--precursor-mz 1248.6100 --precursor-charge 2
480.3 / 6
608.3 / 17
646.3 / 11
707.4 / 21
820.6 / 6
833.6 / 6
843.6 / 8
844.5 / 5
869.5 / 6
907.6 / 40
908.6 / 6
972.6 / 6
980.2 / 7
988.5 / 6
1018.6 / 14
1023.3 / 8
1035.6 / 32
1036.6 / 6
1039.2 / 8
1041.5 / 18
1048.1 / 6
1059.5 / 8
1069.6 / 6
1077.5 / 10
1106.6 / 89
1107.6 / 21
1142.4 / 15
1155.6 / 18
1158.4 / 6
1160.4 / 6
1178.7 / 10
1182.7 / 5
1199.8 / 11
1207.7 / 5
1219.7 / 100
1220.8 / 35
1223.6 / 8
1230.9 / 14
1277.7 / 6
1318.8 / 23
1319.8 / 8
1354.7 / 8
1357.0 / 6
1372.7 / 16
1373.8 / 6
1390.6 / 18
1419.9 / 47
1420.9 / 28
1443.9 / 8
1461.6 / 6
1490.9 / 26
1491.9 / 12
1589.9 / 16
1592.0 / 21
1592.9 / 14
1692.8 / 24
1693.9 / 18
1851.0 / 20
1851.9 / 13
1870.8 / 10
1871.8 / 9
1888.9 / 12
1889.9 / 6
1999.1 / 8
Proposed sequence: TSDVAGDGTTTATVLAQSIVQEGM[Oxidation]K (confidence 99%)
PTMs: oxidation on M24 | Chemical formula: C102H174N28O42S | Monoisotopic mass: 2495.2061 Da | Precursor error: -0.3 ppm
Fragment annotation: 480.3 = y4, 608.3 = y5, 646.3 = b7, 707.4 = y6, 820.6 = y7, 907.6 = y8, 908.6 = y8 iso1, 988.5 = b11-H2O, 1018.6 = y9-NH3, 1035.6 = y9, 1036.6 = y9 iso1, 1059.5 = b12-H2O, 1077.5 = b12, 1106.6 = y10, 1107.6 = y10 iso1, 1160.4 = b13-H2O, 1178.7 = b13, 1219.7 = y11, 1220.8 = y11 iso1, 1277.7 = b14, 1318.8 = y12, 1319.8 = y12 iso1, 1372.7 = b15-H2O, 1419.9 = y13, 1420.9 = y13 iso1, 1443.9 = b16-H2O, 1490.9 = y14, 1491.9 = y14 iso1, 1589.9 = b17, 1592.0 = y15, 1592.9 = y15 iso1, 1851.0 = y18, 1851.9 = y18 iso1, 1888.9 = b20, 1889.9 = b20 iso1, 1999.1 = b21-H2O

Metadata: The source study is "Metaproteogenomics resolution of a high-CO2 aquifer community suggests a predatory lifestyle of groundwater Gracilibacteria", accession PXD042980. Digestion enzyme: trypsin. Run on LTQ Orbitrap Elite, fragmented with CID. Fragments were measured at unit resolution, so match them within 0.5 m/z.